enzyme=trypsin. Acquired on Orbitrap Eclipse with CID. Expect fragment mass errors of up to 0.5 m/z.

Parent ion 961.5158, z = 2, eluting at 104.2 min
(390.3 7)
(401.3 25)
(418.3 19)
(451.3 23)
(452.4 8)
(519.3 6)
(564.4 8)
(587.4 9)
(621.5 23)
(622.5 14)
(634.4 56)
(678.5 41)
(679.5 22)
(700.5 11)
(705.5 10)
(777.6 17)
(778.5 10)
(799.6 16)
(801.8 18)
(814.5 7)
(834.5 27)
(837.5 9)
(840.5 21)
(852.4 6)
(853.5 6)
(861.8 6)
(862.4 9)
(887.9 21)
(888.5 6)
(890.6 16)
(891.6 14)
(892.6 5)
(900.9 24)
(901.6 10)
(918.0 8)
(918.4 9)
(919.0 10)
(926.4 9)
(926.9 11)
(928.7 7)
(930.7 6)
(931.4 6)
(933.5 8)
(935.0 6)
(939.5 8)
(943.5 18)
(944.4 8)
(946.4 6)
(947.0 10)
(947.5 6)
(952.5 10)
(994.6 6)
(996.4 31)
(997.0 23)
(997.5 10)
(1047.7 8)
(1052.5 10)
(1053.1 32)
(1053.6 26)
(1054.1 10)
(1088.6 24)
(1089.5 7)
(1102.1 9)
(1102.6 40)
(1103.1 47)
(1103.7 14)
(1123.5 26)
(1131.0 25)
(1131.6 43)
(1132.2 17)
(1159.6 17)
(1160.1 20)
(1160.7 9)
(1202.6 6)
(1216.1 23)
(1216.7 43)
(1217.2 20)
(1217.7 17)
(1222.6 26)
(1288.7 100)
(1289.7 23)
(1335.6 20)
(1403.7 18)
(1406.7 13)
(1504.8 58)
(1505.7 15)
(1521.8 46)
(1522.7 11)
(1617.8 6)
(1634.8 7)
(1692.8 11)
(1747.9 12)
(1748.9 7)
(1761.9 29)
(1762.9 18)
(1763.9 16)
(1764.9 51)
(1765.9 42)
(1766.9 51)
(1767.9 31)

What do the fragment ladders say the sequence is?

A neutral mass of 1921.017 Da follows from the precursor at m/z 961.5158 with charge 2+.

y ions in order from the C-terminus, measured from water plus a proton (19.018):
y? 401.3: +382.3 = residues not identified by this step
y? 587.4: +186.1 = possibly W, or A + D, or E + G, or S + V
y? 700.5: +113.1 = L/I
y? 799.6: +99.1 = V
y? 928.7: +129.1 = E
y? 1088.6: +159.9 = C(+57.02)
y? 1288.7: +200.1 = possibly A + E, or L/I + S, or T + V
y? 1403.7: +115.0 = D
y? 1504.8: +101.1 = T
How far from the last y ion to MH+? 417.2 = L/I with the terminal +304.21

b series, N-terminal end first, starting from the mass of a proton (1.007):
b1 418.3: +417.3 = L/I with the terminal +304.21
b2 519.3: +101.0 = T
b3 634.4: +115.1 = D
b4 705.5: +71.1 = A
b5 834.5: +129.0 = E
b6 994.6: +160.1 = C(+57.02)
b7 1123.5: +128.9 = E
b8 1222.6: +99.1 = V
b9 1335.6: +113.0 = L/I
b10 1406.7: +71.1 = A
b11 1521.8: +115.1 = D
b12 1634.8: +113.0 = L/I
b13 1747.9: +113.1 = L/I
Remainder from the last b ion to MH+ minus water: 156.1 = R

The peptide assignment is [TMTpro]-LTDAEC[Carbamidomethyl]EVLADLLR, for which the calculated mass is 1921.015 Da. The masses do not tell L from I, so that choice is not read from the ladders.

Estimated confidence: 0.99
Assigned peaks: 390.3 -> a1 | 401.3 -> y3 | 418.3 -> b1 | 519.3 -> b2 | 587.4 -> y5 | 634.4 -> b3 | 700.5 -> y6 | 705.5 -> b4 | 799.6 -> y7 | 834.5 -> b5 | 928.7 -> y8 | 952.5 -> prec-H2O++ | 994.6 -> b6 | 1088.6 -> y9 | 1089.5 -> y9 isotope | 1123.5 -> b7 | 1222.6 -> b8 | 1288.7 -> y11 | 1289.7 -> y11 isotope | 1335.6 -> b9 | 1403.7 -> y12 | 1406.7 -> b10 | 1504.8 -> y13 | 1505.7 -> y13 isotope | 1521.8 -> b11 | 1522.7 -> b11 isotope | 1617.8 -> b12-NH3 | 1634.8 -> b12 | 1747.9 -> b13 | 1748.9 -> b13 isotope